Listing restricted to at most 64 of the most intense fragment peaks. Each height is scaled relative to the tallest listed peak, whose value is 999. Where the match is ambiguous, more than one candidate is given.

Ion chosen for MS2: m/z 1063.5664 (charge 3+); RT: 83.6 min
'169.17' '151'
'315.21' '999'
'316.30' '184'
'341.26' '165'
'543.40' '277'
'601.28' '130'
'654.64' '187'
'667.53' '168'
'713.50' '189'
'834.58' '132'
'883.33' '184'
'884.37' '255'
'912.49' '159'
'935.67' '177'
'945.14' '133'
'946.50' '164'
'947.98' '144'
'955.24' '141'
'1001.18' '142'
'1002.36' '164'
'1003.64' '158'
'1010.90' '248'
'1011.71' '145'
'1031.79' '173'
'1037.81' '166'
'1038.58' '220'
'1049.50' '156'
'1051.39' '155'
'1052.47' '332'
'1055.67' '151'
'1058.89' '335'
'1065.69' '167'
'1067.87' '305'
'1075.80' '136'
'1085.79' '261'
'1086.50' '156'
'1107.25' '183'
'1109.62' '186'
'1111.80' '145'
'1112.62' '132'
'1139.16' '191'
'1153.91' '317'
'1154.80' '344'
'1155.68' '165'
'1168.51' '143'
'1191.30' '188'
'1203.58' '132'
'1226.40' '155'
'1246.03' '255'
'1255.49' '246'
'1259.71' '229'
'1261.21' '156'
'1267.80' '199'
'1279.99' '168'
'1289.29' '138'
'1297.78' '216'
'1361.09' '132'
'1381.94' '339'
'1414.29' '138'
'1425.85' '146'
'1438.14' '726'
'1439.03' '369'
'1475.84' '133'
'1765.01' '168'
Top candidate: VFRTYNASITLQQQLKELTAPDENIPAK
P(correct): 90%
Molecular formula: C142H230N38O45 | Theoretical neutral mass: 3187.6877 Da | Error: -3.2 ppm | Intensity explained: 37% | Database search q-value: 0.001 | Protein: DNA topoisomerase 1 (TOP1, P11387) | Location: 588-615 | Organism: Homo sapiens | Observed mass: 3187.677 Da | Stretches of unproven order: V1-Y5, N6-I9, T10-L15, T19-A20, P21-D22, E23-I25, P26-K28
Annotated peaks: 315.21 is y3+, 667.53 is b5+, 713.50 is y13++ or y19+++, 883.33 is y8+ or b23+++, 946.50 is b16++, 1010.90 is b17++, 1038.58 is y10-NH3+, 1052.47 is b9+, 1055.67 is y10+, 1058.89 is b18-H2O++, 1067.87 is b18++, 1153.91 is b20++, 1168.51 is y11+, 1259.71 is b22++, 1297.78 is y12+, 1425.85 is y13+, 1438.14 is b25++

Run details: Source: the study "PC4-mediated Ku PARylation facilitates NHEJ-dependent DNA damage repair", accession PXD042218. The sample under study is from Homo sapiens. Recorded for this sample: strain: Huh7; material: cell lysate; treatment: immunoprecipitation with anti-PC4 antibody; extract: anti-PC4 immunoprecipitate. Digest: trypsin. Spectra from Orbitrap Fusion, fragmentation method HCD. MS2 resolution: low (0.5 m/z tolerance).